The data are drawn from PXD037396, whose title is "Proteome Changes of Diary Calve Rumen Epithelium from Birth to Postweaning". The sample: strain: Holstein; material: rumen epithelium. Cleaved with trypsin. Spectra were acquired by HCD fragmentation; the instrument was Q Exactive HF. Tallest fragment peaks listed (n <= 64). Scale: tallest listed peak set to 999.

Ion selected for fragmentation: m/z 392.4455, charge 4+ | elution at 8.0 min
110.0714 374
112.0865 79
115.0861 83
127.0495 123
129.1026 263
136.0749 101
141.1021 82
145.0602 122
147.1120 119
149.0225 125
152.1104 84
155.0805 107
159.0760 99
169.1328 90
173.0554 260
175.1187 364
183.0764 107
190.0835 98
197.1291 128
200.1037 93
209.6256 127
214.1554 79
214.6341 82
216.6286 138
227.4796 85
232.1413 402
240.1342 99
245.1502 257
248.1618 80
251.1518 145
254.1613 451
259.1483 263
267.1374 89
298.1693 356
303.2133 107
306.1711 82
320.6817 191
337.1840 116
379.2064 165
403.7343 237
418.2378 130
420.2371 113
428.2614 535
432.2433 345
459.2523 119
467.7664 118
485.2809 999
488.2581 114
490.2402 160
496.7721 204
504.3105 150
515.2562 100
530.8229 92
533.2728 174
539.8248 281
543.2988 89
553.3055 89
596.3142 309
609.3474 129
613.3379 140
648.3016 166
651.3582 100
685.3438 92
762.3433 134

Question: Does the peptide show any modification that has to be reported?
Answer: No modifications to list.

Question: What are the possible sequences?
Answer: AQLHQINNDDDRK [0.99]

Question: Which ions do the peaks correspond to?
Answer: {"110.07": "Imm-H", "112.09": "Imm-R-NH3", "129.10": "y1-H2O", "147.11": "y1", "152.11": "y2²⁺", "183.08": "b2-NH3", "200.10": "b2", "209.63": "y3²⁺", "267.14": "y4²⁺", "303.21": "y2", "418.24": "y3", "432.24": "b4-H2O", "515.26": "y4-H2O", "533.27": "y4", "648.30": "y5", "762.34": "y6"}

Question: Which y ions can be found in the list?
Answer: y1, y2, y3, y4, y5 and y6.

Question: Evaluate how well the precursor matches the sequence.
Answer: From the calculated m/z, 392.4459, an error of -1.1 ppm follows.